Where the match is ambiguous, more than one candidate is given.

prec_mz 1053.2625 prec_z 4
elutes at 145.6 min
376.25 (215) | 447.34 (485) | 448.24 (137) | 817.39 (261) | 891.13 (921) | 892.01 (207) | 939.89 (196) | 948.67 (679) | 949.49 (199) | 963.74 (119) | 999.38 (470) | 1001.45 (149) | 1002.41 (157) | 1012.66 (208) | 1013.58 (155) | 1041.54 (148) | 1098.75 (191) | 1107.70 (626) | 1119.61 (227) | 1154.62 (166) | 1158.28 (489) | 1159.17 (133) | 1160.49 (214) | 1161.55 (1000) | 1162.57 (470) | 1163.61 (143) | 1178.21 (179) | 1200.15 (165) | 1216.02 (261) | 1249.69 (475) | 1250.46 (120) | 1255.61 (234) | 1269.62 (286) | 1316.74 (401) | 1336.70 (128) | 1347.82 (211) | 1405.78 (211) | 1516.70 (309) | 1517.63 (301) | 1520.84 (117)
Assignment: [TMT6plex]-WYTSYAC[Carbamidomethyl]PEEPLEC[Carbamidomethyl]VVTDPSTLEQYDLSSLAK[TMT6plex]
Estimated confidence: good, 90%
Mods: a TMT 6/10/11-plex tag on the N-terminus, carbamidomethylation on C7, carbamidomethylation on C14 and a TMT 6/10/11-plex tag on K32 | Theoretical neutral mass: 4209.0216 Da | Backbone bonds with an ion: 9 of 31 | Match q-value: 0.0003 | Source protein: Cation-independent mannose-6-phosphate receptor (IGF2R, P11717) | Organism: Homo sapiens | Neutral mass: 4209.021 Da | Residues the ladder does not order: W1-A6, P8-E10, P11-E13, C14-V16, P19-L30
Peak annotations: 376.25: y1, 447.34: y2, 891.13: y14²⁺, 948.67: y15²⁺, 999.38: y16²⁺, 1178.21: y19²⁺, 1347.82: y22²⁺, 1001.45: b6, 1161.55: b7, 1516.70: b10, 1107.70: b16²⁺, 1158.28: b17²⁺, 1216.02: b18²⁺, 1405.78: b22-H2O²⁺, 448.24: y2+i, 1162.57: b7+i, 1517.63: b10+i

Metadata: Sample origin: Homo sapiens. The protein sample was treated with trypsin for digestion. Fragment spectra were generated by CID and measured on Orbitrap Fusion. Expect fragment mass errors of up to 0.5 m/z.